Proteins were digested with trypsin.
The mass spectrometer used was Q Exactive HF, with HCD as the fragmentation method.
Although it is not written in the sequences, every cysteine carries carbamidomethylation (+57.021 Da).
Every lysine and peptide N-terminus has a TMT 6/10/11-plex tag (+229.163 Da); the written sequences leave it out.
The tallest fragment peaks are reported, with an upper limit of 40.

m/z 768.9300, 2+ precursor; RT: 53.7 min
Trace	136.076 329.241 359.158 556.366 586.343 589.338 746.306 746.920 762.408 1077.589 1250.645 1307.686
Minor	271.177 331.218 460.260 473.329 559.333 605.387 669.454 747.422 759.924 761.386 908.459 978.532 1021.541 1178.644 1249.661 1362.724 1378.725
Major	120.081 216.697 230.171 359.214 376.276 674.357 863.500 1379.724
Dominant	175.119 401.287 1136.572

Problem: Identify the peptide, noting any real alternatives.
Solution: ETVDSFLDLLR, 99%

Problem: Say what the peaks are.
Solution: 120.081 imm. F | 175.119 y1 | 230.171 cleaved tag | 271.177 y2-NH3 | 331.218 a1 | 359.214 b1 | 401.287 y3 | 460.260 b2 | 559.333 b3 | 674.357 b4 | 759.924 parent-H2O^2+ | 761.386 b5 | 863.500 y7 | 908.459 b6 | 978.532 y8 | 1021.541 b7 | 1077.589 y9 | 1136.572 b8 | 1178.644 y10 | 1249.661 b9 | 1362.724 b10

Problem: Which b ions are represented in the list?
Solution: b1, b2, b3, b4, b5, b6, b7, b8, b9 and b10.